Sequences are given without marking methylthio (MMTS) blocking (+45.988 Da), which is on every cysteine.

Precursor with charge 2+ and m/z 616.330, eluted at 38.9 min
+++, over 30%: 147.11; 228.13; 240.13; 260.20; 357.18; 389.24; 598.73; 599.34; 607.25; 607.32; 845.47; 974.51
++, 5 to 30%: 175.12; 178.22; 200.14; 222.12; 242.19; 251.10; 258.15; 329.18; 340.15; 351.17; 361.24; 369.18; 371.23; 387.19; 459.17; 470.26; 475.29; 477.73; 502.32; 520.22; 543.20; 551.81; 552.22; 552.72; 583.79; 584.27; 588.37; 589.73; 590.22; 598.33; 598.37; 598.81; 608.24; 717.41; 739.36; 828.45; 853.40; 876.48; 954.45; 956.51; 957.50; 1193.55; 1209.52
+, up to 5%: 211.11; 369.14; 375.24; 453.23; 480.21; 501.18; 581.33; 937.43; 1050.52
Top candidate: KEQEEKAEIK (prob. 75%); or KEEQEKAEIK (prob. 20%)
Neutral mass: 1230.645 Da
Peaks accounted for under the best match:
* 147.11 = y1
* 200.14 = internal KA
* 240.13 = b2-H2O
* 242.19 = y2-H2O
* 258.15 = b2
* 260.20 = y2
* 329.18 = internal EKA
* 369.18 = b3-NH3
* 371.23 = y3-H2O
* 387.19 = internal EEK
* 389.24 = y3
* 477.73 = b8-H2O++
* 588.37 = y5
* 607.32 = prec-H2O++
* 717.41 = y6
* 828.45 = y7-H2O
* 954.45 = b8-H2O
* 956.51 = y8-H2O
* 957.50 = y8-NH3
* 974.51 = y8

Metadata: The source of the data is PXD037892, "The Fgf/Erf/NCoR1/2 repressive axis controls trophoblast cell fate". The sample comes from Mus musculus. Experimental condition: strain: TSGFP trophoblast stem cell line; material: trophoblast stem cells; genotype: Tbl1x-3xFlag overexpression; treatment: PD0325901; dose: 3 µM; extract: anti-FLAG co-immunoprecipitation of nuclear extract, on-bead digest; method: Orbitrap Fusion Lumos. Peptides were produced with trypsin as the protease. Fragmentation by HCD.